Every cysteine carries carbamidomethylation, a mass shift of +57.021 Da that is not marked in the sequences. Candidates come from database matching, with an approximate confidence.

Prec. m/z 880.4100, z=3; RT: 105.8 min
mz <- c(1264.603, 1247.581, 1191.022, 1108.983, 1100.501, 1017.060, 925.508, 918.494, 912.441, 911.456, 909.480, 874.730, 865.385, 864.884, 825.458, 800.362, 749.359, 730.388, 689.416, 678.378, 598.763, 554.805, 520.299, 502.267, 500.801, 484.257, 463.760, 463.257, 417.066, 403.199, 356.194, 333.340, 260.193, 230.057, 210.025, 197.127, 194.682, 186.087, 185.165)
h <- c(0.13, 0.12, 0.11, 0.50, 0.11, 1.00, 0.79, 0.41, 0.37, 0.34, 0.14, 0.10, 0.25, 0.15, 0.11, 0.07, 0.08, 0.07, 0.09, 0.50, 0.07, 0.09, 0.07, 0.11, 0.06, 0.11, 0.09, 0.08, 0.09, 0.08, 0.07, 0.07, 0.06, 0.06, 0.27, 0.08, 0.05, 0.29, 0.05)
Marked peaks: 260.193 [y_2 +LK]; 911.456 [y_7]; 1264.603 [y_10 +SHE]; 749.359 [b_6]; 1100.501 [b_9 +YST]; 1247.581 [b_10 +F]; 800.362 [b_13++ +QSH]; 864.884 [b_14++ +E]; 1108.983 [b_18++]; 874.730 [p-NH3+++]; 865.385 [b_14++ M+1]
Proposed sequence: SREYNVYSTFQSHEPEFDYLK 0.90
Modifications: none | Chemical formula: C120H167N29O39 | Calculated monoisotopic mass: 2638.1976 Da | Error: +4.0 ppm | Matched intensity: 26% | Backbone bonds with an ion: 8 of 20 | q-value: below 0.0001 | Organism: Caenorhabditis elegans | Neutral mass: 2638.208 Da | Residues the ladder does not order: S1-V6, Y7-T9, S12-H13, P15-D18, L20-K21

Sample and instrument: Source organism: Caenorhabditis elegans. Experimental condition: material: whole worms; extract: tryptic digest of worm lysate. The digesting enzyme was trypsin. The instrument used was Q Exactive.